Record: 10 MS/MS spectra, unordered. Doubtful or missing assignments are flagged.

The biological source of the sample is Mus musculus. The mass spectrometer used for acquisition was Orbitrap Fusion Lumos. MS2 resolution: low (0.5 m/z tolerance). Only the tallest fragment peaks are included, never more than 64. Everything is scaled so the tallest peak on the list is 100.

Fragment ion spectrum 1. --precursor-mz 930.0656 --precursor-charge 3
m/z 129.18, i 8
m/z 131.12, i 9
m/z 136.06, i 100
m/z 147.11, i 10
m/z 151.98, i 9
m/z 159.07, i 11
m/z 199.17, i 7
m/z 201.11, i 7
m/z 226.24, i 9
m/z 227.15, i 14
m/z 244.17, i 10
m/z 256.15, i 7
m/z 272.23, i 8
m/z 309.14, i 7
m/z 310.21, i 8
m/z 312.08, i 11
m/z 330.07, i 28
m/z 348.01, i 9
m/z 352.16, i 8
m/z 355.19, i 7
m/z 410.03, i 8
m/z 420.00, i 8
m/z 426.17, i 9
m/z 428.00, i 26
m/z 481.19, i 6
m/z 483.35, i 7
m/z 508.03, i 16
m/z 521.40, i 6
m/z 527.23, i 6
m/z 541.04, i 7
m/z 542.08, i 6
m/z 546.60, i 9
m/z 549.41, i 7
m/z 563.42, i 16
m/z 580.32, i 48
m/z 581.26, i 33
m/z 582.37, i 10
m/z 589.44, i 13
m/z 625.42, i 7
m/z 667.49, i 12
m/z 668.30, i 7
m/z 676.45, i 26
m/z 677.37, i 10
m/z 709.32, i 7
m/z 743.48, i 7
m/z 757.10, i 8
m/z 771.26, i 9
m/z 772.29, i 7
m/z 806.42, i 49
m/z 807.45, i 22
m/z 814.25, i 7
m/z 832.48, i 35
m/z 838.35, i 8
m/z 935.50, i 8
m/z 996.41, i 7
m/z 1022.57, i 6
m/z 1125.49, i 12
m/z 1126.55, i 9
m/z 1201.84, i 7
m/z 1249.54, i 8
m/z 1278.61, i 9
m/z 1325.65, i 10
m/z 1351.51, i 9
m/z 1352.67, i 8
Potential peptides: none found

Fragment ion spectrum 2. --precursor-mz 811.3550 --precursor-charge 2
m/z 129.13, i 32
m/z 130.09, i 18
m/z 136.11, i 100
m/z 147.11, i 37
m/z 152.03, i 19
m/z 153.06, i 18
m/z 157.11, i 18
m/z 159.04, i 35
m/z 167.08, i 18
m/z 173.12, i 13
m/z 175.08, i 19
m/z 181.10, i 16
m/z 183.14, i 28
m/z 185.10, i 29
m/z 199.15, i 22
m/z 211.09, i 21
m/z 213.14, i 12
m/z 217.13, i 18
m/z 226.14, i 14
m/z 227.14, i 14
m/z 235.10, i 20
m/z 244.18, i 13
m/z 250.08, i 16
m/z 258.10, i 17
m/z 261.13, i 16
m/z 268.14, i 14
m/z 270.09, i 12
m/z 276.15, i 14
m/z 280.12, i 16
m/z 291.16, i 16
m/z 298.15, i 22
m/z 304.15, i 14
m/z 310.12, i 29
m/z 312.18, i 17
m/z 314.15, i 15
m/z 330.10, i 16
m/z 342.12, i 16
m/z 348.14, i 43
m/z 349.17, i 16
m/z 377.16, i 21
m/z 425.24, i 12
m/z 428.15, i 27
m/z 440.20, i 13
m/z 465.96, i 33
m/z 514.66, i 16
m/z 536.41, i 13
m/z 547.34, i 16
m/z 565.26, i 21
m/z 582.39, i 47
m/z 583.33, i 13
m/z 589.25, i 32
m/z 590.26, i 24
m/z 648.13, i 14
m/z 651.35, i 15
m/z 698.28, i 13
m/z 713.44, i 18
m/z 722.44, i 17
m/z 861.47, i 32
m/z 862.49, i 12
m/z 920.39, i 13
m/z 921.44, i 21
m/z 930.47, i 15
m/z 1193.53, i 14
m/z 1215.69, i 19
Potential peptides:
- LPSPTS[+79.9663]PLS[+79.9663]PHSNK 0.75
- LPS[+79.9663]PTSPLS[+79.9663]PHSNK 0.15
- LPSPT[+79.9663]SPLS[+79.9663]PHSNK 0.05
The doubt is over which residue is modified.
From protein: Protein piccolo (Pclo, Q9QYX7)
Assignments (top candidate): 129.13 (y1-H2O+), 147.11 (y1+), 183.14 (a2+), 211.09 (b2+), 261.13 (y2+), 270.09 (a3+), 280.12 (b3-H2O+), 298.15 (b3+), 348.14 (y3+), 377.16 (b4-H2O+), 514.66 (y9-H3PO4++), 565.26 (b6-H3PO4+ or y5-NH3+), 582.39 (y5+), 583.33 (y5+ iso1), 589.25 (b11-H3PO4++), 651.35 (y6-H3PO4+), 861.47 (y8-H3PO4+)

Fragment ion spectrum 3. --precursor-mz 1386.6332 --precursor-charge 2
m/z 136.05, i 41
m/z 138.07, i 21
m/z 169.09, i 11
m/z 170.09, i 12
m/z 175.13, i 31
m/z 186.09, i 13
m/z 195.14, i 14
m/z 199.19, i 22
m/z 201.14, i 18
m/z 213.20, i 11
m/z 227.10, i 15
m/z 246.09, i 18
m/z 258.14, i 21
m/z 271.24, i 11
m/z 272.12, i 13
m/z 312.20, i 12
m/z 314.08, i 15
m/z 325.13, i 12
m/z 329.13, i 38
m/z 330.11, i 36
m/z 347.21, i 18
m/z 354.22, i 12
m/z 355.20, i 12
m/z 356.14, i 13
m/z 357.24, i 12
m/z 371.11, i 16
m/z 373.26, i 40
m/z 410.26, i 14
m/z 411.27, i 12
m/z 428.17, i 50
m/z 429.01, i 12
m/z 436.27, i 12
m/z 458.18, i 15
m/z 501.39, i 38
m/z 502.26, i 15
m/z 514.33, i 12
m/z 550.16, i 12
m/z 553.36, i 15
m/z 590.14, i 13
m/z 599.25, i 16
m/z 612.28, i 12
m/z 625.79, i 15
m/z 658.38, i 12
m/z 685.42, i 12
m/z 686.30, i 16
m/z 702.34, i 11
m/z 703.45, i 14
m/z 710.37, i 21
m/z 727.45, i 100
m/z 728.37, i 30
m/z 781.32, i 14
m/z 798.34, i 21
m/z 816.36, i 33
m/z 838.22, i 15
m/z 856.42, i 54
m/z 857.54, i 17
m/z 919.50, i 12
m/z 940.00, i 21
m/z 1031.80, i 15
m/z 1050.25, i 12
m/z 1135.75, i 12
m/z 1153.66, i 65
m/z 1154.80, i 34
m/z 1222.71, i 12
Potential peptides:
- NMTVEQLLTGSPT[+79.9663]S[+79.9663]PTVEPEKPTR 0.50
- NMTVEQLLTGS[+79.9663]PTS[+79.9663]PTVEPEKPTR 0.30
- NMTVEQLLT[+79.9663]GSPTS[+79.9663]PTVEPEKPTR 0.10
The doubt is over which residue is modified.
From protein: (E3-independent) E2 ubiquitin-conjugating enzyme UBE2O (Ube2o, Q6ZPJ3)
Assignments (top candidate): 175.13 (y1+), 246.09 (b2+), 258.14 (y2-H2O+), 329.13 (b3-H2O+), 347.21 (b3+), 373.26 (y3+), 428.17 (b4-H2O+), 429.01 (b4-H2O+ iso1), 501.39 (y4+), 502.26 (y4+ iso1), 685.42 (b6-H2O+), 686.30 (b6-NH3+), 702.34 (y12-H3PO4++), 703.45 (b6+), 710.37 (y6-NH3+), 727.45 (y6+), 728.37 (y6+ iso1), 798.34 (b7-H2O+), 816.36 (b7+), 856.42 (y7+), 857.54 (y7+ iso1), 1153.66 (y10+), 1154.80 (y10+ iso1), 1222.71 (y11-H3PO4+)

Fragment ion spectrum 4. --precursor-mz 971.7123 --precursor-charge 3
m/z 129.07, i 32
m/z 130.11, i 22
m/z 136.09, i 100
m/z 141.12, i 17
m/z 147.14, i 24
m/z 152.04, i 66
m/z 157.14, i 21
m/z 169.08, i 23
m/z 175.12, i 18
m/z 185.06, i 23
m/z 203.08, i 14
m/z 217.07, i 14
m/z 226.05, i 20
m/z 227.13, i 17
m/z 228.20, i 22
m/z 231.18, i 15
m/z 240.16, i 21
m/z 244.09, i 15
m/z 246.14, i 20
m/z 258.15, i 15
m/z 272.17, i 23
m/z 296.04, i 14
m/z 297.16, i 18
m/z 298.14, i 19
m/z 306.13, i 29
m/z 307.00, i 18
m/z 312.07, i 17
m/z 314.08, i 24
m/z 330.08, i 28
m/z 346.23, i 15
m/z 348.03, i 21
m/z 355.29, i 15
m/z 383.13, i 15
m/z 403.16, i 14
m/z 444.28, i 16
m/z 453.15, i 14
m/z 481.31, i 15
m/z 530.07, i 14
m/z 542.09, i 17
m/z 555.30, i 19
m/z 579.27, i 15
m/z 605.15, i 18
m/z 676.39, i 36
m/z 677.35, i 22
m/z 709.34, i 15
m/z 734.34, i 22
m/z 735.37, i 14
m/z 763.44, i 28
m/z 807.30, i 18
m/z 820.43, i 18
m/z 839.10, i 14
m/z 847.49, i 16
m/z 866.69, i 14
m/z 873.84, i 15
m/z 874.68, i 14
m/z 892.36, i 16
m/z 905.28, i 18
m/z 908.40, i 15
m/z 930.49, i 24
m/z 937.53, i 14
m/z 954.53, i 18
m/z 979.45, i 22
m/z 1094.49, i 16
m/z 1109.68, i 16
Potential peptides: none found

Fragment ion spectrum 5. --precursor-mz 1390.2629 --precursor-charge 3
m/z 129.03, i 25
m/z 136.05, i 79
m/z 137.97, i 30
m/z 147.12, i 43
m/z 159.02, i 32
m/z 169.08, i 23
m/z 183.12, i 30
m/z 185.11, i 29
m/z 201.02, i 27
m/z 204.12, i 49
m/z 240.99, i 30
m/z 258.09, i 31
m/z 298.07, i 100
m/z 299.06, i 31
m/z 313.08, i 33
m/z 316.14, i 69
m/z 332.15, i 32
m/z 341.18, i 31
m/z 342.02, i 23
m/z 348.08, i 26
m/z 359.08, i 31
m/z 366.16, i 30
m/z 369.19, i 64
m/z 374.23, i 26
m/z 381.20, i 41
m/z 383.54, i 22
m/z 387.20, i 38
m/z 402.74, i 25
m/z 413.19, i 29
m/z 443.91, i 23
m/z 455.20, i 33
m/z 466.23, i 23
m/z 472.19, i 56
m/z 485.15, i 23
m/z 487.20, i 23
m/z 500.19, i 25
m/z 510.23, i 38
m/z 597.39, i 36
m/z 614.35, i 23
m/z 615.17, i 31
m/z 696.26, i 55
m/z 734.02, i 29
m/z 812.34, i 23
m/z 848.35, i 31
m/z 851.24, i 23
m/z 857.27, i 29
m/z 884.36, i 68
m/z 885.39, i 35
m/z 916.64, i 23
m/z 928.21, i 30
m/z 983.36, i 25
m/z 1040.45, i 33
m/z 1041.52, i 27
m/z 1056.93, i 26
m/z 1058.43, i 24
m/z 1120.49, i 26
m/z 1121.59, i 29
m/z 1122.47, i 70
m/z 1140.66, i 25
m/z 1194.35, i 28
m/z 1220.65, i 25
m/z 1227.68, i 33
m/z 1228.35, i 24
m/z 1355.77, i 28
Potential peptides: not identified

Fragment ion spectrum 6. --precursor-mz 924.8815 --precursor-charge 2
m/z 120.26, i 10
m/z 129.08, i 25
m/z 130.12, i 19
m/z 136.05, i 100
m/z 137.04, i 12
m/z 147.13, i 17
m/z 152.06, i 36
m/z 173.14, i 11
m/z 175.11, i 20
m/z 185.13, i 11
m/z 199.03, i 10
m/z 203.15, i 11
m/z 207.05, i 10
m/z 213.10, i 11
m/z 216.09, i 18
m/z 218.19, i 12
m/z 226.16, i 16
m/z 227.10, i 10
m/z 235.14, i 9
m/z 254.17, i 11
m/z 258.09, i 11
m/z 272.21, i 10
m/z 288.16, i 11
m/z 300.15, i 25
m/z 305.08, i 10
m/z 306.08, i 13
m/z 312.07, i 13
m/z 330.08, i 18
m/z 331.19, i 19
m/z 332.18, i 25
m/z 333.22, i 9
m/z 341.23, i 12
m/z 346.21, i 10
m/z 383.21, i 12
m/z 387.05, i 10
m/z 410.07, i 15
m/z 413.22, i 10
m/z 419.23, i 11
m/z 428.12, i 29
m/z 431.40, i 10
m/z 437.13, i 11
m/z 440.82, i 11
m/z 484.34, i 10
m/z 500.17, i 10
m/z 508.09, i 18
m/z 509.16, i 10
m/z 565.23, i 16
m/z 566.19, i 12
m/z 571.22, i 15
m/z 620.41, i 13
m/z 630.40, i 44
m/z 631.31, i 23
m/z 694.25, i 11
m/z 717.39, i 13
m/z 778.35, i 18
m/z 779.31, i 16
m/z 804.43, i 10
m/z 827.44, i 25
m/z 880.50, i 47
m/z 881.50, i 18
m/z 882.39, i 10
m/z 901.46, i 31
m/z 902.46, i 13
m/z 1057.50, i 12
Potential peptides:
- DSFSQESS[+79.9663]PSSPSDLAK 0.65
- DSFSQES[+79.9663]SPSSPSDLAK 0.35
The doubt is over which residue is modified.
From protein: Protein piccolo (Pclo, Q9QYX7)
Assignments (top candidate): 129.08 (y1-H2O+), 147.13 (y1+), 175.11 (a2+), 185.13 (b2-H2O+), 203.15 (b2+), 218.19 (y2+), 331.19 (y3+), 332.18 (b3-H2O+), 419.23 (b4-H2O+), 437.13 (b4+), 565.23 (b5+), 630.40 (y6+), 631.31 (y6+ iso1), 694.25 (b6+), 717.39 (y7+), 804.43 (y8+), 901.46 (y9+), 902.46 (y9+ iso1), 1057.50 (y11-H3PO4+)

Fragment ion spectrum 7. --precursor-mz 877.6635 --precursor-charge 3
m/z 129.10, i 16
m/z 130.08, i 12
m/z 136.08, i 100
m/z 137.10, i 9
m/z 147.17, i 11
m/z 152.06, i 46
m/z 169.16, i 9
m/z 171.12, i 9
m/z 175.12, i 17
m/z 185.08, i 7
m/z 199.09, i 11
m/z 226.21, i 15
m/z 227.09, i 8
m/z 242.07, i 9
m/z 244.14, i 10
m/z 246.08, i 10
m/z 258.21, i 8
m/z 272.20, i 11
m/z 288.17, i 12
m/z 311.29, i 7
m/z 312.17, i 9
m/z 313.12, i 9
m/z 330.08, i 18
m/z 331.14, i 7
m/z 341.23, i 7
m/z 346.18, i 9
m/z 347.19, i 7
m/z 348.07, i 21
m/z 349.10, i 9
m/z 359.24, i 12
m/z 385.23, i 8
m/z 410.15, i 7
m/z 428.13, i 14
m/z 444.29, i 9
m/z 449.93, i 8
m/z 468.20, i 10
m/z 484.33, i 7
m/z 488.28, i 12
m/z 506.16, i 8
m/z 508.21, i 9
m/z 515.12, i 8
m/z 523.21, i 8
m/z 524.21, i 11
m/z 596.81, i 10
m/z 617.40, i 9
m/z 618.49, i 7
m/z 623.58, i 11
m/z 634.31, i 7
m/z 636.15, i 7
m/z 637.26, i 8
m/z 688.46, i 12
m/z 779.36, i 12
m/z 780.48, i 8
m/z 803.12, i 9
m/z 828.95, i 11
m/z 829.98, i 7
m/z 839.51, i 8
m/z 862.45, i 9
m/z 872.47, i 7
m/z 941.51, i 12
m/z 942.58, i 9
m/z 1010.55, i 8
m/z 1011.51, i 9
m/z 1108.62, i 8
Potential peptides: no confident match

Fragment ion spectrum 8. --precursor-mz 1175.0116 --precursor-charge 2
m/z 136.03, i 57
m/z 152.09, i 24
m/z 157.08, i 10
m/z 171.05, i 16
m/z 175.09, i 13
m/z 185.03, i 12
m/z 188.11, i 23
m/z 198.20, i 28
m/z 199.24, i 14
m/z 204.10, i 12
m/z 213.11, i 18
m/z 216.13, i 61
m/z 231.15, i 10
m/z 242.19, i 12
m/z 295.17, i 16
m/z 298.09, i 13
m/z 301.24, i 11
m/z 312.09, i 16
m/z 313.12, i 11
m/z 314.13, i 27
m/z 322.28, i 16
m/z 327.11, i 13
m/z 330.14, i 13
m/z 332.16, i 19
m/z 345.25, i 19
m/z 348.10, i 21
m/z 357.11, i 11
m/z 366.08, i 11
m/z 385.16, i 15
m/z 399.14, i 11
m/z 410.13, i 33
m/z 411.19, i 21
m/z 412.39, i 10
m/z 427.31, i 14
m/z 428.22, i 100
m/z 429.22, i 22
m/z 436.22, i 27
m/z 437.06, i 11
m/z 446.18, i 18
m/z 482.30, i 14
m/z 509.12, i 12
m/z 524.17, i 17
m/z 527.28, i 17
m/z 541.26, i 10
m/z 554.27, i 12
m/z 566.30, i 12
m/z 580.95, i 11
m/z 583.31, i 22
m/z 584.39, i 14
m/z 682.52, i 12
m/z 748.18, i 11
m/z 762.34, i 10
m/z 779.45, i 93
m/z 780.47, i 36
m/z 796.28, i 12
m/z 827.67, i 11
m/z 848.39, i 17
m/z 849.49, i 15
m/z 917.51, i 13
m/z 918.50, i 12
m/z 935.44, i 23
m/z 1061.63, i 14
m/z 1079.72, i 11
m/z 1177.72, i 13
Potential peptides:
- NTETVPSQNNSGSSS[+79.9663]PVFNFR 0.80
- NTETVPSQNNSGSS[+79.9663]SPVFNFR 0.10
- NTETVPS[+79.9663]QNNSGSSSPVFNFR 0.05
The doubt is over which residue is modified.
From protein: Calmodulin-regulated spectrin-associated protein 3 (Camsap3, Q80VC9)
Assignments (top candidate): 157.08 (y1-H2O+), 175.09 (y1+), 188.11 (a2+), 198.20 (b2-H2O+), 216.13 (b2+), 322.28 (y2+), 327.11 (b3-H2O+), 345.25 (b3+), 428.22 (b4-H2O+), 436.22 (y3+), 437.06 (y3+ iso1), 446.18 (b4+), 527.28 (b5-H2O+), 566.30 (y4-NH3+), 583.31 (y4+), 682.52 (y5+), 779.45 (y6+), 780.47 (y6+ iso1), 848.39 (y7-H3PO4+), 935.44 (y8-H3PO4+)

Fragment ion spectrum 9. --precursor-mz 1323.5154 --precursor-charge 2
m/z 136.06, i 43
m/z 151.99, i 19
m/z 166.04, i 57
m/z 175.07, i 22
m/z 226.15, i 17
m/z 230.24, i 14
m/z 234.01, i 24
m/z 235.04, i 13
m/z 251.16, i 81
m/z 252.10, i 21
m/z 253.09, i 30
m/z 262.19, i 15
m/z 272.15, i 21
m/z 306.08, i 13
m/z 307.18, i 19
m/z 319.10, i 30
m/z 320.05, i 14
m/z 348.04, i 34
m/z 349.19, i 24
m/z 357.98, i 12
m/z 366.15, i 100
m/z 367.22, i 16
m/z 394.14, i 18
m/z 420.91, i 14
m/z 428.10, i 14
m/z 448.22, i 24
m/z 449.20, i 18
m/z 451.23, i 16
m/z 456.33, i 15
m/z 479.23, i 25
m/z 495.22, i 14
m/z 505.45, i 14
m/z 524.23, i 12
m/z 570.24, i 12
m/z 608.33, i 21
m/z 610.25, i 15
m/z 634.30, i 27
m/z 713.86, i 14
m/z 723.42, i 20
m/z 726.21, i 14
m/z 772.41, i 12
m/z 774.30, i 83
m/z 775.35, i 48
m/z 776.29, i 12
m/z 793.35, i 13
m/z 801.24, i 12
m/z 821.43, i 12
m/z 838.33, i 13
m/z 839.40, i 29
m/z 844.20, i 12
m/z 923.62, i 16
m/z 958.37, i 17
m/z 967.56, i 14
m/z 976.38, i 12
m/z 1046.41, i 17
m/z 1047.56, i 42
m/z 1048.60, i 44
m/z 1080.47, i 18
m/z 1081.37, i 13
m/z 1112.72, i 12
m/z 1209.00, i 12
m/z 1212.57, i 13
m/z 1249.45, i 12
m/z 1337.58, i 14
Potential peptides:
- IHDLEDDLEMSSDASDAS[+79.9663]GEEGSR via the M+1 peak 0.98
From protein: General transcription factor IIF subunit 1 (Gtf2f1, Q3THK3); Order not fixed by the main ion series: I1-H2, L8-E9, M10-A17, G19-E20
Assignments: 175.07 (y1+), 251.16 (b2+), 262.19 (y2+), 319.10 (y3+), 348.04 (b3-H2O+), 366.15 (b3+), 367.22 (b3+ iso1), 448.22 (y4+), 451.23 (a4+), 479.23 (b4+), 608.33 (b5+), 634.30 (y6+), 723.42 (b6+), 774.30 (y8-H3PO4+), 775.35 (y8-H3PO4+ iso1), 801.24 (y7+), 838.33 (b7+), 976.38 (y10-H3PO4+), 1047.56 (y11-H3PO4+), 1080.47 (b9+), 1081.37 (b9+ iso1), 1249.45 (y13-H3PO4+)

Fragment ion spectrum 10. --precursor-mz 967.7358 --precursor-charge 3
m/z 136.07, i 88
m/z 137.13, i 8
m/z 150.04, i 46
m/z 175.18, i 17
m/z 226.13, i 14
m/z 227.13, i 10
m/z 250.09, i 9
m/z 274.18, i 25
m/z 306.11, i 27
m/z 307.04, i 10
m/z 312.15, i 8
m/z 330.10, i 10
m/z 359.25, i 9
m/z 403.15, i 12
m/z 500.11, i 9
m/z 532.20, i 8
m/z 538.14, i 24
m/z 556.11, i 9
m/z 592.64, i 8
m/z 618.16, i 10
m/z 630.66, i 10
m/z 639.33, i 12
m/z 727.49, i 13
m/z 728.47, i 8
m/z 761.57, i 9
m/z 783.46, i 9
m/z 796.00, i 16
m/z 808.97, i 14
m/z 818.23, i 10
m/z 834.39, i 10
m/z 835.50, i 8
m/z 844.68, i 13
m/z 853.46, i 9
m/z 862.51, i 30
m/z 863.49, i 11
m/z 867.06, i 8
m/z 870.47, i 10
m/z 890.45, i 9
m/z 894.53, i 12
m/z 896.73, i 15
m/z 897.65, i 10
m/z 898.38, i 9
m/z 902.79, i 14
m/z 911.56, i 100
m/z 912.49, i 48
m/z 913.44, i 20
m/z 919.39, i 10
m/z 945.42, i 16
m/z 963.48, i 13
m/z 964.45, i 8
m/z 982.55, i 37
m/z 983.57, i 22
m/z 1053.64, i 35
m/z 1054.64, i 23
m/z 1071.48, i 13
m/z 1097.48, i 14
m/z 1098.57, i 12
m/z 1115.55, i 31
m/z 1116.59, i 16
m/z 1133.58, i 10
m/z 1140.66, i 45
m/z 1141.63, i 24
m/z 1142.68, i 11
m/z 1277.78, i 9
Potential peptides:
- SRDESASETS[+79.9663]T[+79.9663]PSEHSAAPSPQVEVR 0.45
- SRDESASETST[+79.9663]PS[+79.9663]EHSAAPSPQVEVR 0.15
- SRDESASETS[+79.9663]TPS[+79.9663]EHSAAPSPQVEVR 0.10
- SRDESASET[+79.9663]ST[+79.9663]PSEHSAAPSPQVEVR 0.05
The doubt is over which residue is modified.
Assignments (top candidate): 175.18 (y1+), 226.13 (b2-H2O+), 274.18 (y2+), 359.25 (b3+), 403.15 (y3+), 727.49 (y6+), 728.47 (y6+ iso1), 796.00 (y15++), 862.51 (b8+), 863.49 (b8+ iso1), 894.53 (y8-NH3+), 911.56 (y8+), 912.49 (y8+ iso1), 945.42 (b9-H2O+), 963.48 (b9+), 964.45 (b9+ iso1), 982.55 (y9+), 983.57 (y9+ iso1), 1053.64 (y10+), 1054.64 (y10+ iso1), 1140.66 (y11+), 1141.63 (y11+ iso1), 1277.78 (y12+)